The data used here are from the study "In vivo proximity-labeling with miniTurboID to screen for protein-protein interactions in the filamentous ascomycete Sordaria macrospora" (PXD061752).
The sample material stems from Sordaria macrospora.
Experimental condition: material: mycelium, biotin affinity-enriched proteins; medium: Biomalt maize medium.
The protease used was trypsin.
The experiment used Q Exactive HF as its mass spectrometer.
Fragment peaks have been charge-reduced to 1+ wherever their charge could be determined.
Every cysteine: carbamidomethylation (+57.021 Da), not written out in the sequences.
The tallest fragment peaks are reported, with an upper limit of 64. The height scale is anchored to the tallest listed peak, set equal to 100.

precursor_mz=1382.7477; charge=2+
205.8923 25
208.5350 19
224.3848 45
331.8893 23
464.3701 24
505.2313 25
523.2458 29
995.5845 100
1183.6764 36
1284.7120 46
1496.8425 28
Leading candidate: AGPTNVNDSLVAELVTSTPLLQQLQR (tentative, 60%)
Neutral mass: 2763.481 Da
Assignments:
205.8923 25 none
208.5350 19 none
224.3848 45 none
331.8893 23 none
464.3701 24 none
505.2313 25 none
523.2458 29 b6-NH3
995.5845 100 y8
1183.6764 36 y10
1284.7120 46 y11
1496.8425 28 none